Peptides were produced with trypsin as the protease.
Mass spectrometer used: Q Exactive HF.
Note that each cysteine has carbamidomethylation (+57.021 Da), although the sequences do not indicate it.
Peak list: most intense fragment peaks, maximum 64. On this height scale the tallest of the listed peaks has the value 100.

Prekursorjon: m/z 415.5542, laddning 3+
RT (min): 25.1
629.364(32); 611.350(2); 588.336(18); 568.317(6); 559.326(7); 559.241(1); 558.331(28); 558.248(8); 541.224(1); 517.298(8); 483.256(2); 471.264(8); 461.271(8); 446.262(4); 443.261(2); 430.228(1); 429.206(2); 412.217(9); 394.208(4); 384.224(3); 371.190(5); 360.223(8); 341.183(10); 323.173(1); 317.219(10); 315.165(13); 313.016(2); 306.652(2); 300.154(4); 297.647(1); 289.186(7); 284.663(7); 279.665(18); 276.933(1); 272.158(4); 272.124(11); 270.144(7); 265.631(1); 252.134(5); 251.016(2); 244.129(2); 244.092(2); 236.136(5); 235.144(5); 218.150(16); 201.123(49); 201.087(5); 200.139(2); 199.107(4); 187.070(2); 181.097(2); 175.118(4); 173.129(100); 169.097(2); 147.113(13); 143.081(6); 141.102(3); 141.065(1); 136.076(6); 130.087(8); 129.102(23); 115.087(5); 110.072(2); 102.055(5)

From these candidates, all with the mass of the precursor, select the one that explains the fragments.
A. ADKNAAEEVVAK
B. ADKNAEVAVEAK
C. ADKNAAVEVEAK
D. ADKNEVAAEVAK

D, sequence ADKNEVAAEVAK.

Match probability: 0.99
Marked peaks: 102.06 [E immonium], 129.10 [y1-H2O], 130.09 [y1-NH3], 147.11 [y1], 187.07 [b2], 200.14 [y2-H2O], 201.12 [y2-NH3], 218.15 [y2], 272.12 [int. AAE], 300.15 [int. EVA], 315.17 [b3], 317.22 [y3], 371.19 [int. EVAA], 429.21 [b4], 446.26 [y4], 517.30 [y5], 541.22 [b5-NH3], 558.25 [b5], 588.34 [y6]